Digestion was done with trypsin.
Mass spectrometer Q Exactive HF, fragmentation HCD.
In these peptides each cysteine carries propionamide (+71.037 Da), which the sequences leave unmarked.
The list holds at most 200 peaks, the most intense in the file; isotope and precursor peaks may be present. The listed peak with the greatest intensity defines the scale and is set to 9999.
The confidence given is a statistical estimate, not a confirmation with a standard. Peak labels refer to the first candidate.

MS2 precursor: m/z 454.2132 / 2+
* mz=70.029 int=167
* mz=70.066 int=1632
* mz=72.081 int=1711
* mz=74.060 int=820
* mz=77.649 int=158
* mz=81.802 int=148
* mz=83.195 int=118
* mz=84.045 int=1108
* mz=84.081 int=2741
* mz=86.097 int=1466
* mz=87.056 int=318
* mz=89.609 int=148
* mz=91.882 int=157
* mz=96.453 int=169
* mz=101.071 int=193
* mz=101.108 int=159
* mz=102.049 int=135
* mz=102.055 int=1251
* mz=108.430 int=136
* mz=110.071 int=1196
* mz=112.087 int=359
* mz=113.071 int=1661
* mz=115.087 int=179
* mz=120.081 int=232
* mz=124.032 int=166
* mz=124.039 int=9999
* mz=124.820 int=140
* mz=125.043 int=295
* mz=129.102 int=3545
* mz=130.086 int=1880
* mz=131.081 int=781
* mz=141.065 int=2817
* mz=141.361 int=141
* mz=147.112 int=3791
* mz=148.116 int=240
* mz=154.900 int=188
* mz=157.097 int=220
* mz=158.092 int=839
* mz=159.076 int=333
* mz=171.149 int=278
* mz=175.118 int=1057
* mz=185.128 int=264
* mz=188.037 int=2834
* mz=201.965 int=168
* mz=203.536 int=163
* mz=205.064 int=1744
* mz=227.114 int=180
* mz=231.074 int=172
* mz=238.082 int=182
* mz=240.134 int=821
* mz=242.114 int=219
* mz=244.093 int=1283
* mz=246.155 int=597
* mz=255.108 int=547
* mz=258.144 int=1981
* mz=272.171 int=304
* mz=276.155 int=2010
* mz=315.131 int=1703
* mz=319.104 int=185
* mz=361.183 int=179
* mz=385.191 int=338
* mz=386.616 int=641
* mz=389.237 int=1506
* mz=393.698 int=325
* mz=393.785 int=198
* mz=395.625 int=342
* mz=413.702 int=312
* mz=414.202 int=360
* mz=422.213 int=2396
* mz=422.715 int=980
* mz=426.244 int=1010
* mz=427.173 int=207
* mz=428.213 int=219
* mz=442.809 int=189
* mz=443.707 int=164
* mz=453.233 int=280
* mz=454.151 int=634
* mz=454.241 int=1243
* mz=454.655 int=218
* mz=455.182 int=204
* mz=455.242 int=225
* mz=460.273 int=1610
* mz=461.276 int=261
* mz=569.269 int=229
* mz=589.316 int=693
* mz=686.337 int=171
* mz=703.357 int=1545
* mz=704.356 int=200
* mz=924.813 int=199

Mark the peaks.
| m/z | ion |
|---|---|
| 147.112 | y1 |
| 129.102 | y1-H2O |
| 141.065 | b2-CH4SO |
| 84.081 | K-NH3 immonium |
| 422.213 | precursor-CH4SO++ |
| 276.155 | y2 |
| 258.144 | y2-H2O |
| 130.086 | y1-NH3 |
| 205.064 | b2 |
| 315.131 | internal-NEA |
| 460.273 | y4 |
| 703.357 | y6 |
| 389.237 | y3 |
| 86.097 | L/I immonium |
| 102.055 | E immonium |
| 84.045 | E-H2O immonium |
| 422.715 | precursor-CH4SO++ iso1 |
| 589.316 | y5 |
| 255.108 | b3-CH4SO |
| 87.056 | N immonium |
| 461.276 | y4 iso1 |
| 148.116 | y1 iso1 |
| 428.213 | internal-NEAL |
| 704.356 | y6 iso1 |
| 319.104 | b3 |
| 686.337 | y6-NH3 |
| 101.108 | K immonium |

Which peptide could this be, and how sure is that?
1) GM(ox)NEALEK (0.99)

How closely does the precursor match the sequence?
The error is +0.2 ppm, given a calculated m/z of 454.2131.